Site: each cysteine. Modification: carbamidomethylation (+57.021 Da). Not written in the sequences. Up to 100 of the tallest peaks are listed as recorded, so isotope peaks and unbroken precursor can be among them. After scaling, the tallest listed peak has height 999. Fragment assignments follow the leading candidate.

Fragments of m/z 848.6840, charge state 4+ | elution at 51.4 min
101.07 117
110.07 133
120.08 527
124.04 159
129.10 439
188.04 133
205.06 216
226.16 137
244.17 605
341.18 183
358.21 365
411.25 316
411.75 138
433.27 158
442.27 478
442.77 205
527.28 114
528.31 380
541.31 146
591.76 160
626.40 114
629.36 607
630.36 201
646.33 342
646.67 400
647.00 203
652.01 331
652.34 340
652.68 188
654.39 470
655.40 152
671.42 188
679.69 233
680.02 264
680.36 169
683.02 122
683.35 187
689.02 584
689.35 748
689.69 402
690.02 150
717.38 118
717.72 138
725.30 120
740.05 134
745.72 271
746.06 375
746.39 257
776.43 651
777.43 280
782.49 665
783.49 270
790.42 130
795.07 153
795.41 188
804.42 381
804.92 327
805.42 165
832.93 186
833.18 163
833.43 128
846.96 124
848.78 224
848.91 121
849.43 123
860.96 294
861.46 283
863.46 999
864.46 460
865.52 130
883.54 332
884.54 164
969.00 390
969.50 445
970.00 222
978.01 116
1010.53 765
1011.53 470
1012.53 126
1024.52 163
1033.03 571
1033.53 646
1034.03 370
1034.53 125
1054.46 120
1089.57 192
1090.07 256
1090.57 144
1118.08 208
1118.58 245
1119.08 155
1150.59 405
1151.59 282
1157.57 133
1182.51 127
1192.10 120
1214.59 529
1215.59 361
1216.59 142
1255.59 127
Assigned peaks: y8 (863.46) | y9 (1010.53) | b18+++ iso1 (689.35) | b7 (782.49) | y7 (776.43) | b18++ iso1 (1033.53) | y6 (629.36) | y2 (244.17) | b18+++ (689.02) | b18++ (1033.03) | y11 (1214.59) | F immonium (120.08) | b8++ (442.27) | y9 iso1 (1011.53) | b6 (654.39) | y8 iso1 (864.46) | b17++ iso1 (969.50) | y1-H2O (129.10) | y11-CH4SO (1150.59) | b18+++ iso2 (689.69) | b17+++ iso1 (646.67) | b17++ (969.00) | b14++ (804.42) | y5 (528.31) | b20+++ iso1 (746.06) | b18++ iso2 (1034.03) | y3 (358.21) | y11 iso1 (1215.59) | b17+++ (646.33) | b8 (883.54) | b14++ iso1 (804.92) | b15++ (860.96) | b15++ iso1 (861.46) | y11-CH4SO iso1 (1151.59) | y7 iso1 (777.43) | b20+++ (745.72) | b7 iso1 (783.49) | b20+++ iso2 (746.39) | b19++ iso1 (1090.07) | b20++ iso1 (1118.58) | b17++ iso2 (970.00) | int(GM[+15.9949]) (205.06) | b20++ (1118.08) | b8++ iso1 (442.77) | b17+++ iso2 (647.00) | y6 iso1 (630.36) | b19++ (1089.57) | y3-NH3 (341.18) | b14++ iso2 (805.42) | b8 iso1 (884.54) | b18-NH3++ (1024.52) | b8-H2O++ (433.27) | b20++ iso2 (1119.08) | b6 iso1 (655.40) | b18+++ iso3 (690.02) | b5 (541.31) | b19++ iso2 (1090.57) | y11 iso2 (1216.59) | y2-H2O (226.16) | H immonium (110.07) | y10 (1157.57) | b8-H2O (865.52) | y9 iso2 (1012.53) | b18++ iso3 (1034.53) | int(PGTW[+31.9898]NH) (725.30) | Q immonium (101.07) | a6 (626.40)
Sequences that fit:
1. ARLEALKTPGTW[+31.9898]NHITDQIGM[+15.9949]FSFTGLNPK: 80%
Measured neutral mass: 3390.707 Da

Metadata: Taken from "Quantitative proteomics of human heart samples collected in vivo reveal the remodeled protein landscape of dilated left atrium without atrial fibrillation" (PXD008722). Sampled organism(s): Homo sapiens. The sample: material: right atrium biopsy; clinical group: mitral valve regurgitation; fraction: 6. Proteins were digested with trypsin. Instrument: Q Exactive (fragmentation by HCD).